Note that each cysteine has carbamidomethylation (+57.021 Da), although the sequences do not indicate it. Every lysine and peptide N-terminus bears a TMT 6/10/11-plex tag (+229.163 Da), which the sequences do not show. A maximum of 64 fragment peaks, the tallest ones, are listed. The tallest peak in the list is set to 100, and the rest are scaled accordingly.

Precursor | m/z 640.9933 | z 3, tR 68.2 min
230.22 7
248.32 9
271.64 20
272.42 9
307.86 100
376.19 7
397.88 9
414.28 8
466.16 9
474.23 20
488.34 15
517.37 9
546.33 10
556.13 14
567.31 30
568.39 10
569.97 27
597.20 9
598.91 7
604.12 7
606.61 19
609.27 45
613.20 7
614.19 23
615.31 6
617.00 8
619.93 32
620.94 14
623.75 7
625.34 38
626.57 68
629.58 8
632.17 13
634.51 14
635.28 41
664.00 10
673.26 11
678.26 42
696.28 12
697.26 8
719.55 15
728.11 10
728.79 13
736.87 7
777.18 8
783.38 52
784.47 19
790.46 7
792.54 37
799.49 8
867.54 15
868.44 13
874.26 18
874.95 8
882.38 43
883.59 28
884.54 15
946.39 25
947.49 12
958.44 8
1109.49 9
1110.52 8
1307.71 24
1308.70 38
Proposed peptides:
  IRDPTYYSETQYR	very high, 99%
PTMs: only the fixed ones; Elemental formula: C83[13C]4H130N21[15N]O27; Theoretical neutral mass: 1919.9580 Da; Error: +0.0 ppm; Intensity explained: 44%; Protein: Uncharacterized protein (PAPYR_1286, A0ABQ8UUR5); Organism: Paratrimastix pyriformis; Neutral mass: 1919.958 Da
Explained peaks: b_3^2 = 307.86, y_3 = 466.16, b_6^2 = 488.34, y_8-H2O^2 = 546.33, y_4 = 567.31, y_4 iso1 = 568.39, b_7^2 = 569.97, b_8^2 = 613.20, p-H2O^3 = 635.28, b_9^2 = 678.26, y_5 = 696.28, b_10-H2O^2 = 719.55, b_10^2 = 728.79, y_6 = 783.38, y_6 iso1 = 784.47, b_11^2 = 792.54, b_12^2 = 874.26, y_7 = 946.39, y_7 iso1 = 947.49, y_8 = 1109.49, y_10 = 1307.71

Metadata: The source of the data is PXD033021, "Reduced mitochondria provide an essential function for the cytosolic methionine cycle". Taxonomy: Paratrimastix pyriformis. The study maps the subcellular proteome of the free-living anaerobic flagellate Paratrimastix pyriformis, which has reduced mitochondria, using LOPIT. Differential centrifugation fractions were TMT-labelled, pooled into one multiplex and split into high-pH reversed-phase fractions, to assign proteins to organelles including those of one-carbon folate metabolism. Sample conditions: material: cells; tmt channels: differential centrifugation subcellular fractions (LOPIT). The digestion used trypsin. Run on Orbitrap Fusion, fragmented with CID. Low-resolution MS/MS; allow 0.5 m/z on fragment masses.